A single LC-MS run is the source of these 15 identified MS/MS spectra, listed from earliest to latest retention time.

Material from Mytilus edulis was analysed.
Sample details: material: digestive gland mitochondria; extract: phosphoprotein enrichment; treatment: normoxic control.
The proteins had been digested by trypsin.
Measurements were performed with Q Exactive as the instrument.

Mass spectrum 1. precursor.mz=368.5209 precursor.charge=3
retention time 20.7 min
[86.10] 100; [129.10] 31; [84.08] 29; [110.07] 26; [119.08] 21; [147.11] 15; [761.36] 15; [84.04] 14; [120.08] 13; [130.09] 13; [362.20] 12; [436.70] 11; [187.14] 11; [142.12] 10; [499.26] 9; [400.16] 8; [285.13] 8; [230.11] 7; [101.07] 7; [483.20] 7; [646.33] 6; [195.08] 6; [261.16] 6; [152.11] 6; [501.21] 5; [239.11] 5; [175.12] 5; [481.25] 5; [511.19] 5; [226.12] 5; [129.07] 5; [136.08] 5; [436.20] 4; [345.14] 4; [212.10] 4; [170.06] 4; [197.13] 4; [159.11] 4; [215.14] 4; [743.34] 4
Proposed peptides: {"LTQDFHTNK": "99%"}
Mass error: +0.1 ppm
From protein: Small ribosomal subunit protein eS17 (MEDL_10275, A0A8S3QLB0)
Position in protein: 57-65
Organism: Mytilus edulis
Stretches of unproven order: L1-T2
Ions assigned:
y1: 147.11
y2: 261.16
y3: 362.20
y4: 499.26
y5: 646.33
y6: 761.36
b2: 215.14
y1-H2O: 129.10
y1-NH3: 130.09
y4-H2O: 481.25
y6-H2O: 743.34
y7-H2O++: 436.20
y7-NH3++: 436.70
b2-H2O: 197.13
a2: 187.14
TQ-H2O internal: 212.10
TQ internal: 230.11
HT internal: 239.11
FH internal: 285.13
TQD internal: 345.14
DFH internal: 400.16
DFHT internal: 501.21
immonium Q-NH3: 84.04
immonium K-NH3: 84.08
immonium L/I: 86.10
immonium Q: 101.07
immonium H: 110.07
immonium F: 120.08

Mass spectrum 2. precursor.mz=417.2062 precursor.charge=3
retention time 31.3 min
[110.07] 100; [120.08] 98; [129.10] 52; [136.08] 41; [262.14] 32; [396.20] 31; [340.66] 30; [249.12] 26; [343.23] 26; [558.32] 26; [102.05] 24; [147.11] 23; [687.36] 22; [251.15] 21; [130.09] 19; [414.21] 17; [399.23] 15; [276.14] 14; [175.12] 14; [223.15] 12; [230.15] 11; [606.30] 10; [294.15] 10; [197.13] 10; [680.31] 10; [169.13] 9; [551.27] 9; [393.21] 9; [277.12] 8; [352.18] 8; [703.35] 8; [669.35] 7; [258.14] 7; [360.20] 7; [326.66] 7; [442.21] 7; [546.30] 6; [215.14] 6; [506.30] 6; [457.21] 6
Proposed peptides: {"HLYHELYM[+15.9949]K": "99%"}
Mass error: +0.5 ppm
Stretches of unproven order: H1-L2
Ions assigned:
y1: 147.11
y2: 294.15
y3: 457.21
b2: 251.15
b3: 414.21
b4: 551.27
b4++: 276.14
b5: 680.31
b5++: 340.66
y1-H2O: 129.10
y1-NH3: 130.09
y2-CH4SO: 230.15
y2-NH3: 277.12
y3-CH4SO: 393.21
y4-CH4SO: 506.30
b3-H2O: 396.20
a2: 223.15
immonium E: 102.05
immonium H: 110.07
immonium Y: 136.08

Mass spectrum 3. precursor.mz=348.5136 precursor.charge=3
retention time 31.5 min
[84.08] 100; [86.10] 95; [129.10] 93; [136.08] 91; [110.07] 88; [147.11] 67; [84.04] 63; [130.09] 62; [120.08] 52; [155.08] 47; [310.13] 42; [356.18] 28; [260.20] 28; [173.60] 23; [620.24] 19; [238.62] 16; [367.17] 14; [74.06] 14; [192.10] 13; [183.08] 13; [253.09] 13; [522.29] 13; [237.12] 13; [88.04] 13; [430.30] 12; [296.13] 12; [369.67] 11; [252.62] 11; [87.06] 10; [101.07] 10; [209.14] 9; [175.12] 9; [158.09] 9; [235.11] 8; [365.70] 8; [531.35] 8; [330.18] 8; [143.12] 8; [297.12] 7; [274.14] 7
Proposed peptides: {"QANAHDFIK": "99%"}
Mass error: -0.6 ppm
Stretches of unproven order: Q1-N3, D6-F7
Ions assigned:
y1: 147.11
y1++: 74.06
y2: 260.20
y4: 522.29
y5++: 330.18
y6++: 365.70
y1-H2O: 129.10
y1-NH3: 130.09
b2-NH3: 183.08
b3-H2O: 296.13
b3-NH3: 297.12
b4-H2O: 367.17
b5-H2O++: 252.62
b6-NH3: 620.24
b6-H2O++: 310.13
a1: 101.07
HD internal: 253.09
immonium Q-NH3: 84.04
immonium K-NH3: 84.08
immonium L/I: 86.10
immonium N: 87.06
immonium D: 88.04
immonium H: 110.07
immonium F: 120.08

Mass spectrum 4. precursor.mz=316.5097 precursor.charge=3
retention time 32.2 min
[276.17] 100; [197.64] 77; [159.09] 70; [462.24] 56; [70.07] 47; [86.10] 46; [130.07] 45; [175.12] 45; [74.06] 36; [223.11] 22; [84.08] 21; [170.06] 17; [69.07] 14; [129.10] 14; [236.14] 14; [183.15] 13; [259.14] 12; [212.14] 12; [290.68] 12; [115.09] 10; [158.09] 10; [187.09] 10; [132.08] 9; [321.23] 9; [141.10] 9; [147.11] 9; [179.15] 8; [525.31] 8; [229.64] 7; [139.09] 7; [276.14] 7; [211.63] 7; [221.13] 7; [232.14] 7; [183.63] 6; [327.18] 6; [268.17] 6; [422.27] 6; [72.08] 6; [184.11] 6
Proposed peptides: {"M[+15.9949]KPIWTR": "95%"}
Mass error: +1.5 ppm
From protein: HSP90A (MEDL_57432, A0A8S3UNI6)
Position in protein: 542-548
Organism: Mytilus edulis
Stretches of unproven order: M1-K2, P3-I4
Ions assigned:
y1: 175.12
y2: 276.17
y3: 462.24
b2: 276.14
y1-NH3: 158.09
y2-NH3: 259.14
y3-NH3++: 223.11
b2-CH4SO: 212.14
b4-CH4SO: 422.27
immonium P: 70.07
immonium T: 74.06
immonium K-NH3: 84.08
immonium L/I: 86.10
immonium W: 159.09

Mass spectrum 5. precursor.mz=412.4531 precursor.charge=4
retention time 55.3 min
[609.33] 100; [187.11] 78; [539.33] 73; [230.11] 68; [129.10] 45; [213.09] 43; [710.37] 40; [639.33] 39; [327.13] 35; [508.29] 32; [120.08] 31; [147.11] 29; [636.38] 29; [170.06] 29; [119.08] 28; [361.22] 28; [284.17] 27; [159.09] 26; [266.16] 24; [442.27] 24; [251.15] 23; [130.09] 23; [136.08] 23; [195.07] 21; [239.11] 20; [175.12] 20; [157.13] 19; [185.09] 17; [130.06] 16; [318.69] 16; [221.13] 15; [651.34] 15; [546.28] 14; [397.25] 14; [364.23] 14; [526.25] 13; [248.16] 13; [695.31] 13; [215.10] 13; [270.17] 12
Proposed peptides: {"TQPDNPDMTHLIHK": "90%"}
Mass error: -3.0 ppm
From protein: ERGIC1 (MEDL_16667, A0A8S3QZH7)
Position in protein: 138-151
Organism: Mytilus edulis
Stretches of unproven order: T1-Q2, P3-N5, P6-L11
Ions assigned:
y1: 147.11
y2: 284.17
y3: 397.25
y9++: 546.28
b2: 230.11
y1-H2O: 129.10
y1-NH3: 130.09
y2-H2O: 266.16
b2-NH3: 213.09

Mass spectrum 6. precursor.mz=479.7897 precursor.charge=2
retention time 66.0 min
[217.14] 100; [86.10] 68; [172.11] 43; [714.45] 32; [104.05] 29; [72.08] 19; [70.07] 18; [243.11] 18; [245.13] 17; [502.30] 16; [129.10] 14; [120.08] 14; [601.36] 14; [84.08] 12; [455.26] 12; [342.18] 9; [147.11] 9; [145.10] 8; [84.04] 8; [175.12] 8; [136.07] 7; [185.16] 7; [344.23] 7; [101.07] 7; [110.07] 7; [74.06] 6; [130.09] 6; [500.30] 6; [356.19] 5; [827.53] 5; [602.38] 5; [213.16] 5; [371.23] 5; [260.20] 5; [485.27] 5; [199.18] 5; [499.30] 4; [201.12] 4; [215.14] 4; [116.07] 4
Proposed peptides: {"MILVNQIK": "99%"}
Mass error: -3.4 ppm
Stretches of unproven order: N5-Q6
Ions assigned:
y1: 147.11
y2: 260.20
y4: 502.30
y5: 601.36
y6: 714.45
y7: 827.53
b2: 245.13
y1-H2O: 129.10
y1-NH3: 130.09
y3-NH3: 371.23
y4-NH3: 485.27
a2: 217.14
LV-CO internal: 185.16
LV internal: 213.16
NQ internal: 243.11
VNQ internal: 342.18
NQI internal: 356.19
LVNQ internal: 455.26
immonium V: 72.08
immonium Q-NH3: 84.04
immonium K-NH3: 84.08
immonium L/I: 86.10
immonium Q: 101.07
immonium M: 104.05

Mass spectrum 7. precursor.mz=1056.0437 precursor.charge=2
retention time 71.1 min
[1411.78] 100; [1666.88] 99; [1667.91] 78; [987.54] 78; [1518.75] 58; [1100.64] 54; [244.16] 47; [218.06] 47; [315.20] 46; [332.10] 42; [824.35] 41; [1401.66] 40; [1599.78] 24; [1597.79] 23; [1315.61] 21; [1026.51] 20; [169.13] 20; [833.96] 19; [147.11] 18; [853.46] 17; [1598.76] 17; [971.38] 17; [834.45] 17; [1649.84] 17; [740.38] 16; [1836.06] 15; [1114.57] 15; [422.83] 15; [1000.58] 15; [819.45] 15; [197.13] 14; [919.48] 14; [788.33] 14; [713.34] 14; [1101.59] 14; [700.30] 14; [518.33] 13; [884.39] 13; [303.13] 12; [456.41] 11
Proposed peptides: {"GC[+57.0215]NLPGTPVDLPAVSDKDKK": "90%"}
Mass error: -0.0 ppm
From protein: Pyruvate kinase (MEDL_53070, A0A8S3U4G4)
Position in protein: 330-349
Organism: Mytilus edulis
Stretches of unproven order: G1-C2, P5-T7, P8-D10, P12-A13, V14-D16, K17-K19
Ions assigned:
y1: 147.11
y4: 518.33
y7: 819.45
y9: 987.54
y10: 1100.64
y13: 1411.78
y16: 1666.88
y16++: 833.96
b2: 218.06
b3: 332.10
b7: 700.30
y16-NH3: 1649.84
PV-CO internal: 169.13
PV internal: 197.13

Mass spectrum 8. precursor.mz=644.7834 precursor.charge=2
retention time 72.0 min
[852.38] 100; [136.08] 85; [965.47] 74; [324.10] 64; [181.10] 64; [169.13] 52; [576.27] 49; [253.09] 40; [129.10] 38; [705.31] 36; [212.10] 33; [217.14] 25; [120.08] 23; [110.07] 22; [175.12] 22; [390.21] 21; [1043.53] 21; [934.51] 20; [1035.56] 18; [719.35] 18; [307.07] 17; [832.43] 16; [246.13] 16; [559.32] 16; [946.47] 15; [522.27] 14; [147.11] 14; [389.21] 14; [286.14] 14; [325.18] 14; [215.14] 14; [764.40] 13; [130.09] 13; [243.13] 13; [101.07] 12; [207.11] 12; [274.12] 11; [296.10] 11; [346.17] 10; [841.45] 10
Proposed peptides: {"YC[+57.0215]IFEGEASGR": "99%"}
Mass error: -2.4 ppm
From protein: APMAP (MEDL_41583, A0A8S3T417)
Position in protein: 220-230
Organism: Mytilus edulis
Stretches of unproven order: Y1-C2, G6-E7, A8-G10
Ions assigned:
y1: 175.12
y4: 390.21
y6: 576.27
y7: 705.31
y8: 852.38
y9: 965.47
b2: 324.10
a2: 296.10
C[+57.0215]I-CO internal: 246.13
C[+57.0215]I internal: 274.12
immonium F: 120.08
immonium Y: 136.08

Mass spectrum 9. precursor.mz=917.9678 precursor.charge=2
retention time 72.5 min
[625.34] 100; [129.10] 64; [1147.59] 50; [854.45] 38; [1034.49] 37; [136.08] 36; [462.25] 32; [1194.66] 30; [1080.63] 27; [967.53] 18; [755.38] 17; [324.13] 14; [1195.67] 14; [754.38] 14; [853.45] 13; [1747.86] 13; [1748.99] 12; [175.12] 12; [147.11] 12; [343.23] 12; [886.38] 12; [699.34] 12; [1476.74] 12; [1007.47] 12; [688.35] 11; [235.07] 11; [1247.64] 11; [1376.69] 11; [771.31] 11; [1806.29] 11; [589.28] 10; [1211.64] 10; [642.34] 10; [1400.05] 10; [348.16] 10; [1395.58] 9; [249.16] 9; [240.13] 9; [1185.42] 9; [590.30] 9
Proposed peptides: {"TEKTEVLSEDLQSVEK": "90%"}
Mass error: +0.2 ppm
Stretches of unproven order: T1-K3, T4-E5, S8-Q12, S13-E15
Ions assigned:
y1: 147.11
y4: 462.25
y9: 1034.49
y10: 1147.59
y13: 1476.74
b5: 589.28
b6: 688.35
y1-H2O: 129.10

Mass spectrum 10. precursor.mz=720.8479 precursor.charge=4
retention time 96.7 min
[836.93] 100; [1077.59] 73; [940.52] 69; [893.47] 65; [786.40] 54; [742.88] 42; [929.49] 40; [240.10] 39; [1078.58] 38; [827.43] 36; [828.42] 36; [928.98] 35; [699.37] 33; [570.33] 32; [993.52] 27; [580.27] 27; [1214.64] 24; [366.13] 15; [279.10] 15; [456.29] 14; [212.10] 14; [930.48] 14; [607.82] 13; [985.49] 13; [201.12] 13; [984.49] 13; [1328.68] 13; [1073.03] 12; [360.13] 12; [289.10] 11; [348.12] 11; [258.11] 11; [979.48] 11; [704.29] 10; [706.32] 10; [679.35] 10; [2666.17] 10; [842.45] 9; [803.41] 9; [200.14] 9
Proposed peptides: {"EQYDSLC[+57.0215]QALTSGVNHHLQENPAIR": "99%"}
Mass error: +0.2 ppm
From protein: Interferon-related developmental regulator 1,Interferon-related developmental regulator 2 (MEDL_60607, A0A8S3V3P3)
Position in protein: 350-374
Organism: Mytilus edulis
Stretches of unproven order: E1-Q2, Y3-L6, C7-Q8, G13-V14, P22-R25
Ions assigned:
y4: 456.29
y5: 570.33
y6: 699.37
y7: 827.43
y8: 940.52
y9: 1077.59
y10: 1214.64
y10++: 607.82
y11: 1328.68
y13++: 742.88
y14++: 786.40
y15++: 836.93
y16++: 893.47
y17++: 928.98
y19++: 1073.03
b2: 258.11
y15-NH3++: 828.42
y18-NH3++: 984.49
b2-H2O: 240.10
SL internal: 201.12
NP internal: 212.10
YD internal: 279.10
C[+57.0215]Q internal: 289.10
YDS-H2O internal: 348.12
C[+57.0215]QA internal: 360.13
YDS internal: 366.13

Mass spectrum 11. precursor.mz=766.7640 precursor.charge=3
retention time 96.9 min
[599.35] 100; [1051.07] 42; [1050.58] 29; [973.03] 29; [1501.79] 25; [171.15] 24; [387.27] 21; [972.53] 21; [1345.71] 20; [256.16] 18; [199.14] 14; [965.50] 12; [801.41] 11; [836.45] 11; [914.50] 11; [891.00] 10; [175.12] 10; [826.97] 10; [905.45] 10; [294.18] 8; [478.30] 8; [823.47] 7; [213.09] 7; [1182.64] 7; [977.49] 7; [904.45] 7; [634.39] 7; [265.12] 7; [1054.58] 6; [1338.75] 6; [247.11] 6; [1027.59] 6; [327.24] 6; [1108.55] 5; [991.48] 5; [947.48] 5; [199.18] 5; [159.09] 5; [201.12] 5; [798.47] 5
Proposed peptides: {"VVGVYQGTRPTLLISDPDIVR": "99%"}
Mass error: -1.8 ppm
From protein: CYP3A (MEDL_63095, A0A8S3V4T9)
Position in protein: 73-93
Organism: Mytilus edulis
Stretches of unproven order: T8-R9, P10-L12, S15-D16, P17-D18, I19-V20
Ions assigned:
y1: 175.12
y3: 387.27
y5: 599.35
y7: 801.41
y8: 914.50
y9: 1027.59
y12: 1338.75
y14++: 798.47
y15++: 826.97
y16++: 891.00
y17++: 972.53
y19++: 1050.58
b2: 199.14
b3: 256.16
a2: 171.15
IS internal: 201.12
DP internal: 213.09
y17++ isotope: 973.03
y19++ isotope: 1051.07

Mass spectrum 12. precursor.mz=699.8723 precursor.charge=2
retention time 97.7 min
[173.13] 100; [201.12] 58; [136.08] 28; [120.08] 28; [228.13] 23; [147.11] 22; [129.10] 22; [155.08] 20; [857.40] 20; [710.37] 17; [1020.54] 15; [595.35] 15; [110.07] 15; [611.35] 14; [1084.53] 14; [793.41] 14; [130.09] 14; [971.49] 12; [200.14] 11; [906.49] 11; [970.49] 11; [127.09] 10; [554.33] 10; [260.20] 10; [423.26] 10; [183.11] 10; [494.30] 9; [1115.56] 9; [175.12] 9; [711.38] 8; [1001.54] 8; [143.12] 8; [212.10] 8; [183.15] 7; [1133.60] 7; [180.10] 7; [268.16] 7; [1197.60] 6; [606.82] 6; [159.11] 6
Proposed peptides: {"SVPNADEVIWIR": "90%"}
Mass error: -0.2 ppm
From protein: Ig-like domain-containing protein (MEDL_64458, A0A8S3VGZ3)
Position in protein: 133-144
Organism: Mytilus edulis
Stretches of unproven order: S1-V2, A5-I11
Ions assigned:
y1: 175.12
y8: 1001.54
y9: 1115.56
y10++: 606.82
a2: 159.11

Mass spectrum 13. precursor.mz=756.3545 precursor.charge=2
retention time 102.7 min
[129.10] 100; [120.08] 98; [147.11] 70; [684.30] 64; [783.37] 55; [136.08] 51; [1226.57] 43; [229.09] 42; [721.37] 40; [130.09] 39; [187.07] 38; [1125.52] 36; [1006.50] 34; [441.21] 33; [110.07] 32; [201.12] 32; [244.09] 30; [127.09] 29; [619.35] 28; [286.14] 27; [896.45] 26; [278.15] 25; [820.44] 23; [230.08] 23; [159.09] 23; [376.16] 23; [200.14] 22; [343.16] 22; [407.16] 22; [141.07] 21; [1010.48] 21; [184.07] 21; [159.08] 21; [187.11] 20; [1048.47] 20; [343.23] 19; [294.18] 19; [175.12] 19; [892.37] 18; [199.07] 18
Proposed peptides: {"ADVTDNLVNEYMK": "99%"}
Mass error: -1.9 ppm
From protein: Tryptophan--tRNA ligase, cytoplasmic (MEDL_639, A0A8S3PQD7)
Position in protein: 389-401
Organism: Mytilus edulis
Stretches of unproven order: A1-D2, N9-E10
Ions assigned:
y1: 147.11
y2: 278.15
y3: 441.21
y5: 684.30
y6: 783.37
y7: 896.45
y8: 1010.48
y9: 1125.52
y10: 1226.57
b2: 187.07
b3: 286.14
y1-H2O: 129.10
y1-NH3: 130.09
a2: 159.08
VT internal: 201.12
DN internal: 230.08
NE internal: 244.09
DNL internal: 343.16
NEY internal: 407.16
immonium Y: 136.08

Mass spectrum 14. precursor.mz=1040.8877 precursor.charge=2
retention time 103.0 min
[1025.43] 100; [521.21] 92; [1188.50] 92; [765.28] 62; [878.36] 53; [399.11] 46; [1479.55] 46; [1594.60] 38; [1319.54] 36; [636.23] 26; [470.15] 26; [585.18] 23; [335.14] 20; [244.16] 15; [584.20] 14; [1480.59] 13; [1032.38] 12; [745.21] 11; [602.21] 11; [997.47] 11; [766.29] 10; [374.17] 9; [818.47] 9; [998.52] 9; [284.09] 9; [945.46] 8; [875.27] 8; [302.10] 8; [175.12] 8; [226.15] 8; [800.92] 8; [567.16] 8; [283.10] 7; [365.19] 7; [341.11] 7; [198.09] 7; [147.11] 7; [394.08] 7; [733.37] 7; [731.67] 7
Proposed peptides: {"QGDDADC[+57.0215]MYFIEDGEC[+57.0215]R": "99%"}
Mass error: +0.0 ppm
From protein: cAMP-dependent protein kinase type II regulatory subunit (MEDL_45752, A0A8S3THE1)
Position in protein: 267-283
Organism: Mytilus edulis
Stretches of unproven order: Q1-A5, G14-E15
Ions assigned:
y1: 175.12
y2: 335.14
y4: 521.21
y5: 636.23
y6: 765.28
y7: 878.36
y8: 1025.43
y9: 1188.50
y10: 1319.54
y11: 1479.55
y12: 1594.60
b6: 602.21
b3-H2O: 283.10
b3-NH3: 284.09
b4-NH3: 399.11
b5-NH3: 470.15
b6-H2O: 584.20
b6-NH3: 585.18
b7-NH3: 745.21
b8-H2O: 875.27
p-NH3++: 1032.38
DDA internal: 302.10

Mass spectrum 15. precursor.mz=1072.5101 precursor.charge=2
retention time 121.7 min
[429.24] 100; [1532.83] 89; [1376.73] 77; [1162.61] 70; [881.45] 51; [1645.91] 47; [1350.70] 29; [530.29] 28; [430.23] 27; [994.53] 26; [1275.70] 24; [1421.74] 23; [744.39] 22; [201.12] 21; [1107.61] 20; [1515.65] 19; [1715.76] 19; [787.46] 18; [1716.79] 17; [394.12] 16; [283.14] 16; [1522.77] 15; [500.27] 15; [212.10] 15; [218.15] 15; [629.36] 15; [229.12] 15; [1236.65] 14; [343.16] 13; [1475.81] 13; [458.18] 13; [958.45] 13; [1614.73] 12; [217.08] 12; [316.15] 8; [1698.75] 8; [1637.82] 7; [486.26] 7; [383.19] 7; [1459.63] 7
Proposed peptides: {"LDYDDTANELLHDVTPNAK": "99%"}
Mass error: -0.6 ppm
Stretches of unproven order: L1-D2, Y3-D4, P16-N17, A18-K19
Ions assigned:
y2: 218.15
y4: 429.24
y5: 530.29
y6: 629.36
y7: 744.39
y8: 881.45
y9: 994.53
y10: 1107.61
y11: 1236.65
y12: 1350.70
y13: 1421.74
y14: 1522.77
y15: 1637.82
y17++: 958.45
b2: 229.12
b13: 1515.65
b14: 1614.73
b15: 1715.76
b15-NH3: 1698.75
a2: 201.12
PN internal: 212.10
DT internal: 217.08
PNA internal: 283.14
DVT internal: 316.15
DYD internal: 394.12